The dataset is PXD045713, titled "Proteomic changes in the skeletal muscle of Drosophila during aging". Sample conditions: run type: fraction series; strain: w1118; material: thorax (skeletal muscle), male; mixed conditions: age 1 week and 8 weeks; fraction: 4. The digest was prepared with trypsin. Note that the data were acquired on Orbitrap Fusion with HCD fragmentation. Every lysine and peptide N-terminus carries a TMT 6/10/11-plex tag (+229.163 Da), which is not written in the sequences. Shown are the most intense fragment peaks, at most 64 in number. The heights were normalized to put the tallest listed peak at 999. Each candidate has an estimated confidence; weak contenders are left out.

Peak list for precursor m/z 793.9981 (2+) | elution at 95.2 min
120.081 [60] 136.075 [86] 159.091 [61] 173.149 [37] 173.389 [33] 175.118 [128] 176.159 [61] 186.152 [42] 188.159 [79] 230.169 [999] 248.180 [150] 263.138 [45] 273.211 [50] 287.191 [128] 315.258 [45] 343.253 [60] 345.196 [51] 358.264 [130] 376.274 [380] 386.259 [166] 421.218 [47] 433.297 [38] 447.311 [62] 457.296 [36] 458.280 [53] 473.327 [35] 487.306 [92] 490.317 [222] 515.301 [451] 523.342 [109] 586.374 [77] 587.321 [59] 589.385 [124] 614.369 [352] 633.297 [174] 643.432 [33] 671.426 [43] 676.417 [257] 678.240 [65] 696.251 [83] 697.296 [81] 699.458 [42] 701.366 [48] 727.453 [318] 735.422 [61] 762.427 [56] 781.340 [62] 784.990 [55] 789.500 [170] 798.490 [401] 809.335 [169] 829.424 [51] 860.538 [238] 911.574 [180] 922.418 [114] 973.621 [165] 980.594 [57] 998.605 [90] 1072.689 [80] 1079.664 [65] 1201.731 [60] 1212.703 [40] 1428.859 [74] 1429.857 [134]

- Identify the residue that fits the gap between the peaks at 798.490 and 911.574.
  The difference is 113.084, which corresponds to leucine or isoleucine (L/I), residue mass 113.084.

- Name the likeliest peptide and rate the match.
  * GVEVLALSVNK | 99%

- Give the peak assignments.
  cleaved tag (230.169), b1 (287.191), a2 (358.264), y1 (376.274), b2 (386.259), y2 (490.317), b3 (515.301), a4 (586.374), y3 (589.385), b4 (614.369), y4 (676.417), a5 (699.458), b5 (727.453), p-H2O(2+) (784.990), y5 (789.500), b6 (798.490), y6 (860.538), b7 (911.574), y7 (973.621), b8-H2O (980.594), b8 (998.605), y8 (1072.689), b9-H2O (1079.664), y9 (1201.731)

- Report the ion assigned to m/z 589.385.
  The ion at m/z 589.385 is y3, corresponding to the last 3 residues (VNK), charge 1+.